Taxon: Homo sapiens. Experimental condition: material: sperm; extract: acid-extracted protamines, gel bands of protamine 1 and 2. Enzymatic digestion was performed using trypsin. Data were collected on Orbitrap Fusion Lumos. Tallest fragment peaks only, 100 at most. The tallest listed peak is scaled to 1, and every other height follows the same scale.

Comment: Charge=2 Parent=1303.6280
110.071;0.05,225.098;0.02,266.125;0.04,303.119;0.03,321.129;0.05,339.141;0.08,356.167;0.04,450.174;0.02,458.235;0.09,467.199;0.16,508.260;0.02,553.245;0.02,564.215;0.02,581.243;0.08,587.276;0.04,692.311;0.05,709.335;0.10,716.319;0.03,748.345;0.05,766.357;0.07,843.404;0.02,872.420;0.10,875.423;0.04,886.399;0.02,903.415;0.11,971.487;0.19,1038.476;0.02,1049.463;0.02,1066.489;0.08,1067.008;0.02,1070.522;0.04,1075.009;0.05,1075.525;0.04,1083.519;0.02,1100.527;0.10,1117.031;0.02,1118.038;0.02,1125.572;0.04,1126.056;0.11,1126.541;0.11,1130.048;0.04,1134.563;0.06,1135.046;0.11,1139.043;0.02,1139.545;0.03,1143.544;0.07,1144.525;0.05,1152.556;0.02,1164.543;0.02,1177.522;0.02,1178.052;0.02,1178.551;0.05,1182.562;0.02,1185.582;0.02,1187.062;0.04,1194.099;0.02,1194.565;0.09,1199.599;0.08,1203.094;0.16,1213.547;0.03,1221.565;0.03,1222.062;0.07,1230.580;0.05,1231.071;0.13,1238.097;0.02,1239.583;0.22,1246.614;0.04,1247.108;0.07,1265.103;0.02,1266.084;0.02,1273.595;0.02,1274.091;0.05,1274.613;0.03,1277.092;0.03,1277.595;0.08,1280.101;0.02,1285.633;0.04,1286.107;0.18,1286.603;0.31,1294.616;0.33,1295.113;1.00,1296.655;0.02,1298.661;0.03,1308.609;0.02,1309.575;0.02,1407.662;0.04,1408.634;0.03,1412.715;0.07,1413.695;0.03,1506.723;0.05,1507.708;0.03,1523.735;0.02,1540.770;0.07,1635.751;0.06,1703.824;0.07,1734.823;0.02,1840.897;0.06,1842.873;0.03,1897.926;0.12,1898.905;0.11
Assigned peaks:
458.235 → y4
587.276 → y5 +E
716.319 → y6 +E
872.420 → y7 +R
971.487 → y8 +V
1100.527 → y9 +E
1199.599 → y10 +V
1298.661 → y11 +V
1412.715 → y12 +N
1540.770 → y13 +Q
1703.824 → y14 +Y
1840.897 → y15 +H
1897.926 → y16 +G
1070.522 → y18^2 +NK
1134.563 → y19^2 +Q
1203.094 → y20^2 +H
1246.614 → y21^2 +S
339.141 → b3 +NSH
467.199 → b4 +Q
581.243 → b5 +N
709.335 → b6 +K
766.357 → b7 +G
903.415 → b8 +H
1066.489 → b9 +Y
1407.662 → b12 +QNV
1506.723 → b13 +V
1635.751 → b14 +E
1734.823 → b15 +V
1075.009 → b18^2 +REE
1143.544 → b19^2 +H
1187.062 → b20^2 +S
1230.580 → b21^2 +S
1083.519 → y9-NH3
1182.562 → y10-NH3
1523.735 → y13-NH3
843.404 → y14-H2O^2
1125.572 → y19-H2O^2
1126.056 → y19-NH3^2
1194.099 → y20-H2O^2
1194.565 → y20-NH3^2
1238.097 → y21-NH3^2
321.129 → b3-H2O
450.174 → b4-NH3
564.215 → b5-NH3
692.311 → b6-NH3
748.345 → b7-H2O
886.399 → b8-NH3
1049.463 → b9-NH3
1177.522 → b10-NH3
1135.046 → b19-NH3^2
1178.052 → b20-H2O^2
1178.551 → b20-NH3^2
1221.565 → b21-H2O^2
1222.062 → b21-NH3^2
553.245 → a5
875.423 → a8
1294.616 → precursor-H2O^2
1295.113 → precursor-NH3^2
225.098 → SH internal
266.125 → HQ internal
508.260 → HQNK internal
110.071 → imm. H
1231.071 → b21^2 M+1
1247.108 → y21^2 M+1
Peptide: NSHQNKGHYQNVVEVREEHSSK, probability 0.99
Mods: none; Calculated monoisotopic mass: 2605.2382 Da; Intensity explained: 73%; Cleavages seen: 21 of 21; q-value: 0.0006; Protein's organism: Homo sapiens; Observed mass: 2605.241 Da